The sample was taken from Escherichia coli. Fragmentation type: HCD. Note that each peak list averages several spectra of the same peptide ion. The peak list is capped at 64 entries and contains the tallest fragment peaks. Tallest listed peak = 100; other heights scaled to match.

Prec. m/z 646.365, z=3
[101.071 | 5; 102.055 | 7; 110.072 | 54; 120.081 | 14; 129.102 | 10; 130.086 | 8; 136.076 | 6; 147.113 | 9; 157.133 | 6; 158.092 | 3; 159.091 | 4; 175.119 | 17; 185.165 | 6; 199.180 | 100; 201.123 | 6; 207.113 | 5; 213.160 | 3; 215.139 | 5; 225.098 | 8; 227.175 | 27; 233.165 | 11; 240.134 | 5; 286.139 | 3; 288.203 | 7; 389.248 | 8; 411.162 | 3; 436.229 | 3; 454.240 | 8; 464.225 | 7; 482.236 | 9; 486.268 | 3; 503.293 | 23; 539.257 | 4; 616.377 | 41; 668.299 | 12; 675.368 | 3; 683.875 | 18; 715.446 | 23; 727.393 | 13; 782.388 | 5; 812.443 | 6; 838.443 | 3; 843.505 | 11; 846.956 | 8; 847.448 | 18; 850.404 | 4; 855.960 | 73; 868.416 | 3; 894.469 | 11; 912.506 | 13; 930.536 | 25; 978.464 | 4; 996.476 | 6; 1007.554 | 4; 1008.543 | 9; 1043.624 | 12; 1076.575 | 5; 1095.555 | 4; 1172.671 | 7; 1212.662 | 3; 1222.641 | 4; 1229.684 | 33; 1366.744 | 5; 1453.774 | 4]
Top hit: IISGISHGEISQVLNTLR (near certain, 99%)
Modifications: none; Calculated monoisotopic mass: 1936.0742 Da; Cleavages seen: 16 of 17; Order not fixed by the main ion series: G4-I5
Peak labels:
mz,ion
101.071,imm(Q)
102.055,imm(E)
110.072,imm(H)
158.092,y1-NH3
175.119,y1
185.165,int VL-CO
199.180,a2
201.123,int IS
213.160,int VL
215.139,int TL
225.098,int SH
227.175,b2
288.203,y2
389.248,y3
411.162,int SHGE
486.268,y4-NH3
503.293,y4
616.377,y5
675.368,y12-NH3^2
683.875,y12^2
715.446,y6
727.393,y13^2
812.443,y15^2
843.505,y7
846.956,y16-H2O^2
847.448,y16-NH3^2
855.960,y16^2
894.469,b9
912.506,y17^2
930.536,y8
1007.554,b10
1043.624,y9
1076.575,b11-H2O
1172.671,y10
1212.662,y11-NH3
1222.641,b12
1229.684,y11
1366.744,y12
1453.774,y13